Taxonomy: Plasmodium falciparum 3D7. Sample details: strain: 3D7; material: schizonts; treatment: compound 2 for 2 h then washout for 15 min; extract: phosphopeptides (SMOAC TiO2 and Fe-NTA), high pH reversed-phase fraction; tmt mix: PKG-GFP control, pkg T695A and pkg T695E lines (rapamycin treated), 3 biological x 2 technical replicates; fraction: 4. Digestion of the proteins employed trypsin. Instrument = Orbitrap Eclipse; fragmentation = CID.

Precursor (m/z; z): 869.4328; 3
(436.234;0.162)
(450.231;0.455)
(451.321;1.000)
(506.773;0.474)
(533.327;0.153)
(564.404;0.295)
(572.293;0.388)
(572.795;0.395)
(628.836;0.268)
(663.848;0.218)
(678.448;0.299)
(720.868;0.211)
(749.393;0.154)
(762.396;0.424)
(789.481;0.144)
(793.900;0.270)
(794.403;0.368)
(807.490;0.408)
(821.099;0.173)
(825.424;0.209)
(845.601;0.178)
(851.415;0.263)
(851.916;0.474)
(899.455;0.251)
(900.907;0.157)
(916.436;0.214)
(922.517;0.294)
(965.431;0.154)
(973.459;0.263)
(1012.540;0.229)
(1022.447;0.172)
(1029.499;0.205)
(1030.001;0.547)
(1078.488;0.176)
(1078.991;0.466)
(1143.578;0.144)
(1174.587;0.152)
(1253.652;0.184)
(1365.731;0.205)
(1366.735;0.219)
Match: [TMTpro]-IDNDHLMIS[Phospho]NFDENIK[TMTpro] (0.99)
PTMs: a TMTpro tag on the N-terminus, phosphorylation on S9 and a TMTpro tag on K16 | Monoisotopic mass: 2605.2745 Da | Precursor error: +0.8 ppm | Matched intensity: 68% | Backbone bonds with an ion: 11 of 15 | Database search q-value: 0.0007 | Source protein: Uncharacterized protein (PF3D7_1464500, Q8IKJ2) | Residues: 1187-1202 | Neutral mass: 2605.277 Da | Order taken from the database: I1-D2, N3-D4, S9-F11
What each peak is: 451.321 (y1+), 851.916 (b12-H3PO4++ isotope), 506.773 (b6++), 450.231 (b5++), 762.396 (b4+), 807.490 (y4+), 572.795 (b7++ isotope), 572.293 (b7++), 794.403 (b11-H3PO4++ isotope), 678.448 (y3+), 564.404 (y2+), 922.517 (y5+), 793.900 (b11-H3PO4++), 628.836 (b8++), 851.415 (b12-H3PO4++), 899.455 (b5+), 1012.540 (b6+), 1366.735 (y9-H3PO4+ isotope), 1365.731 (y9-H3PO4+), 1029.499 (b15-H3PO4++), 1078.488 (b15++), 533.327 (b2+), 789.481 (y4-H2O+), 1143.578 (b7+)